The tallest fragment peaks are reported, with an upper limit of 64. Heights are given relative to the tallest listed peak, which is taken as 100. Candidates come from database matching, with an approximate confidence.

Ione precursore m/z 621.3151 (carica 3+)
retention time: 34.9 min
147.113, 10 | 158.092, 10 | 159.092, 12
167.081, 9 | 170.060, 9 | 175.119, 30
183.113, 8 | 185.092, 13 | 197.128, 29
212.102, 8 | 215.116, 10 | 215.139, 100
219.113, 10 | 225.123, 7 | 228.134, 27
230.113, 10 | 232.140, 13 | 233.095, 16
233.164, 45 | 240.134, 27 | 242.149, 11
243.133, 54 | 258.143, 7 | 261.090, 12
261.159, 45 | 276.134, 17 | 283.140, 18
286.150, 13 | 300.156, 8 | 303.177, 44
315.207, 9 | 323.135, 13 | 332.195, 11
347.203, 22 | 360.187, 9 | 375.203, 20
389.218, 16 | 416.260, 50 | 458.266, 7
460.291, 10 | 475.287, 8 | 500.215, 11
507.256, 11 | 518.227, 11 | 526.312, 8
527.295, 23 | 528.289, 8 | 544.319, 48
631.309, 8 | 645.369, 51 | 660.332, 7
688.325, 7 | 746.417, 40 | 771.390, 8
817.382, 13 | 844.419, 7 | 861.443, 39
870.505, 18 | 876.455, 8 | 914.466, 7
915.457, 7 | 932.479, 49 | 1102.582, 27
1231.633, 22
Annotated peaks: a2+ at 215.139, b2+ at 243.133, y6+ at 645.369, y4+ at 416.260, y9+ at 932.479, y5+ at 544.319, y3+ at 303.177, y7+ at 746.417, y8+ at 861.443, y1+ at 175.119, internal EK-H2O at 240.134, y11+ at 1102.582, y5-NH3+ at 527.295, y12+ at 1231.633, internal EM-CO at 233.095, y2+ at 232.140, b7+ at 817.382, y3-NH3+ at 286.150, internal EM at 261.090, internal EMEK at 518.227, internal QL at 242.149, y1-NH3+ at 158.092, internal TQ at 230.113, y2-NH3+ at 215.116, b14-H2O++ at 771.390, b5+ at 631.309, internal TQ-H2O at 212.102, internal EGI at 300.156, internal EK at 258.143, y9-H2O+ at 914.466, b2-H2O+ at 225.123, b16++ at 844.419, y9-NH3+ at 915.457
Top candidate: LEMEKEGIADTTQLAGR
Conf.: 0.99
Runners-up: none close
PTMs: none | Formula: C77H132N22O29S | Explained intensity: 63% | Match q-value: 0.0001 | From protein: ATP phosphoribosyltransferase (MMYC01_208156, A0A175W0H8) | Residues: 159-175 | Order taken from the database: L1-E2, M3-K5

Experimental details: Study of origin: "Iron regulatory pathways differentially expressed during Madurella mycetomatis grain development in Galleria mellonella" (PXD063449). Sample organism: Madurella mycetomatis. Enzymatic digestion was performed using trypsin. Recorded with HCD fragmentation (instrument: Q Exactive).